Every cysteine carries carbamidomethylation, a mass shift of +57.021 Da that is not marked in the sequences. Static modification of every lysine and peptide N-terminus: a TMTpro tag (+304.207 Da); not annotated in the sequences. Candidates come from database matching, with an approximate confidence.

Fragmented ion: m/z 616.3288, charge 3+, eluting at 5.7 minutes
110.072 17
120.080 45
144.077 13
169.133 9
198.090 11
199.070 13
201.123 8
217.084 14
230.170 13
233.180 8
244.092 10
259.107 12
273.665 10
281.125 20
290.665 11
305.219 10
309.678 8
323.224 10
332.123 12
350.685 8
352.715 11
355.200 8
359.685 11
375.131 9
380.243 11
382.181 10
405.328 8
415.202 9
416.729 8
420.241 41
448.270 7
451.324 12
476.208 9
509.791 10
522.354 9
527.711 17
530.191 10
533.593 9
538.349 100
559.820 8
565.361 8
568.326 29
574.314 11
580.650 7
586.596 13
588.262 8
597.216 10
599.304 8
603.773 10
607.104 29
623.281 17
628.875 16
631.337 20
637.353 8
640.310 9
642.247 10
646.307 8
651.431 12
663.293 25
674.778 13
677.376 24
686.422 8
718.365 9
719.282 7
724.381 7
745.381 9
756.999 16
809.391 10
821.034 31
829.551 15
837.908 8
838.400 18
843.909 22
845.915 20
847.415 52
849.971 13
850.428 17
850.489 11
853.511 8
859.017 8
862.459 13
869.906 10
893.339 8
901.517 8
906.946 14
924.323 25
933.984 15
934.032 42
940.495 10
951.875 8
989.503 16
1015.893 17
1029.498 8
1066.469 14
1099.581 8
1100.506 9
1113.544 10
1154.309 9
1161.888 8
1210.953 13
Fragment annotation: y(1) +K (451.324) | y(2) +S (538.349) | y(3) +I (651.431) | y(5) +DS (853.511) | b(1) +D (420.241) | b(3) +PG (574.314) | b(4) +G (631.337) | b(5) +S (718.365) | b(6) +E (847.415) | imm F (120.080)
Potential peptides:
1) DPGGSEFDSISK: secure, 99%
Bonds covered: 9 of 11
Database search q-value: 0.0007
Protein: Protein ILRUN (ILRUN, Q9H6K1)
Protein's organism: Homo sapiens
Precursor neutral mass: 1845.965 Da

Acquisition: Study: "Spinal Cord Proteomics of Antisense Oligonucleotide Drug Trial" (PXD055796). The sample comes from Homo sapiens. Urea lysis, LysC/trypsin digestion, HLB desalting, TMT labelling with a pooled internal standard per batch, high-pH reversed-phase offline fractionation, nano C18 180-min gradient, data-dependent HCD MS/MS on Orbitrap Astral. Sample conditions: run type: fraction series; material: spinal cord tissue; extract: high-pH reversed-phase peptide fraction; fraction: 55. Proteins were cut into peptides with trypsin. Which instrument and fragmentation? Orbitrap Astral and HCD.